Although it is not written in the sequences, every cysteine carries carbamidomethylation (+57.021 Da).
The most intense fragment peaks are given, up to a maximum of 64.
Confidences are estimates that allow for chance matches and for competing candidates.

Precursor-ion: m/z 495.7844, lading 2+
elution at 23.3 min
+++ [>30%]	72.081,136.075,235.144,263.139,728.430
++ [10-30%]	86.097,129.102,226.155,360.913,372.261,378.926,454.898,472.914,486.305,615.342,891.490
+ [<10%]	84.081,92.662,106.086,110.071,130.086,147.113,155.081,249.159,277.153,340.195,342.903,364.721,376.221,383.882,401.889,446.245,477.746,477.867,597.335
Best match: VYLENPKK [almost certain]
Modifications: none | Molecular formula: C46H75N11O13 | Monoisotopic mass: 989.5546 Da | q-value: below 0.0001 | Species: Bacillus atrophaeus | Observed mass: 989.554 Da | Order taken from the database: P6-K7
Labelled peaks: 72.08 (immonium V) | 84.08 (immonium K-NH3) | 86.10 (immonium L/I) | 129.10 (y1-H2O) | 130.09 (y1-NH3) | 136.08 (immonium Y) | 147.11 (y1) | 226.16 (internal-PK) | 235.14 (a2) | 249.16 (internal-YL-CO) | 263.14 (b2) | 277.15 (internal-YL) | 340.20 (internal-NPK) | 364.72 (y6²⁺) | 372.26 (y3) | 376.22 (b3) | 446.25 (y7²⁺) | 486.31 (y4) | 597.34 (y5-H2O) | 615.34 (y5) | 728.43 (y6) | 891.49 (y7)

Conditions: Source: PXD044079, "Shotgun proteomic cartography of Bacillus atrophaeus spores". The sample under study is from Bacillus atrophaeus ATCC 9372. Experimental condition: strain: ATCC 9372; material: spores; extract: SDS-PAGE single band, trypsin digest. Proteolysis: trypsin. Instrument = Q Exactive HF.